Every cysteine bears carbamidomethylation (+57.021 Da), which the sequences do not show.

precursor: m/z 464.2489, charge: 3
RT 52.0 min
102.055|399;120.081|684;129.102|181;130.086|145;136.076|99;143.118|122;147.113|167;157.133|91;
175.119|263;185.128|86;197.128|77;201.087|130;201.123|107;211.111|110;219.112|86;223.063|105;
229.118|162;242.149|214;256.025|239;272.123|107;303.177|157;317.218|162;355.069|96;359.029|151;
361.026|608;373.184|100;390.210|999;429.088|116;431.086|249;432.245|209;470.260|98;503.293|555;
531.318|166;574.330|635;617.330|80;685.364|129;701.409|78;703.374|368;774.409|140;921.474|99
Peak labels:
102.055 → imm E
120.081 → imm F
157.133 → internal AL-CO
175.119 → y1
185.128 → internal AL
201.087 → internal AE
201.123 → internal LS
219.112 → internal FA
229.118 → internal VE
242.149 → b3
272.123 → internal AEA
303.177 → y2
373.184 → y3-NH3
390.210 → y3
470.260 → b5
503.293 → y4
574.330 → y5
617.330 → b6
685.364 → y6-H2O
703.374 → y6
774.409 → y7
921.474 → y8
Call: AGIVEFAEALSQR, high, 99%
Elemental formula: C61H99N17O20
Calculated mass: 1389.7252 Da
Cleavages seen: 9 of 12
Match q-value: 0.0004
Neutral mass: 1389.725 Da

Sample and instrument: The proteins underwent trypsin digestion. Run on Q Exactive.